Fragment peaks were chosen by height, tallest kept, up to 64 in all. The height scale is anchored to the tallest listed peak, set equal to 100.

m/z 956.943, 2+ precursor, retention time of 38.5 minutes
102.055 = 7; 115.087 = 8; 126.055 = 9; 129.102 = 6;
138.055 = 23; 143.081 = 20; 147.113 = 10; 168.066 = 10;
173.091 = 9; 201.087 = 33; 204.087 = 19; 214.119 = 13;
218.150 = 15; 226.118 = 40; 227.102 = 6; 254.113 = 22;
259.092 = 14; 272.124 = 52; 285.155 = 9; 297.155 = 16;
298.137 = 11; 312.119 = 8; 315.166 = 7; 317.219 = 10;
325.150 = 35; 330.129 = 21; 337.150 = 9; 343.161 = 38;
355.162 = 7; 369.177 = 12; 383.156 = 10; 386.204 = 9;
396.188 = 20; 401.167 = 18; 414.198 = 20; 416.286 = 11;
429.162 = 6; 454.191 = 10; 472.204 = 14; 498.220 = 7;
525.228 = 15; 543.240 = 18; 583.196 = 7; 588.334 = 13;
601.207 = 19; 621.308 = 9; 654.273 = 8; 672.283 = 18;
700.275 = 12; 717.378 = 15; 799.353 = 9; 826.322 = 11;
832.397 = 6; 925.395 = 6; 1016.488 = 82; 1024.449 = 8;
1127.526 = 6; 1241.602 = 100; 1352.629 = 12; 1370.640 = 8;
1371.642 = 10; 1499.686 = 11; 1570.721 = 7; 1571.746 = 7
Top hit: EAAAAEEPQPSDEGDVVAK [near certain, 99%]
Mods: none; Formula: C79H125N21O34; Theoretical neutral mass: 1911.8698 Da; Explained intensity: 81%; Protein match: LD15904p (pzg, Q9VP57); Protein positions: 712-730; Organism: Drosophila melanogaster; Order not fixed by the main ion series: E1-A2, P8-Q9, P10-S11, G14-D15
What each peak is: y1+ (147.113) | y2+ (218.150) | y3+ (317.219) | y4+ (416.286) | y6+ (588.334) | y7+ (717.378) | y8+ (832.397) | y10+ (1016.488) | y12+ (1241.602) | y12++ (621.308) | y13+ (1370.640) | y14+ (1499.686) | y15+ (1570.721) | b2+ (201.087) | b3+ (272.124) | b4+ (343.161) | b5+ (414.198) | b6+ (543.240) | b7+ (672.283) | y1-H2O+ (129.102) | y11-NH3+ (1127.526) | y13-H2O+ (1352.629) | b3-H2O+ (254.113) | b4-H2O+ (325.150) | b5-H2O+ (396.188) | b6-H2O+ (525.228) | b7-H2O+ (654.273) | a1+ (102.055) | a2+ (173.091) | a4+ (315.166) | a5+ (386.204) | int AA-CO (115.087) | int AA (143.081) | int AAA (214.119) | int PQ (226.118) | int EP (227.102) | int EE (259.092) | int AAAA (285.155) | int AEE-H2O (312.119) | int AEE (330.129) | int EPQ-H2O (337.150) | int EPQ (355.162) | int AAEE (401.167) | int PSDE (429.162) | int PSDEGD (601.207) | y13+ 13C (1371.642)

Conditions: The sample was sourced from Drosophila melanogaster. For digestion, trypsin was used. Spectra were recorded on Q Exactive using HCD fragmentation.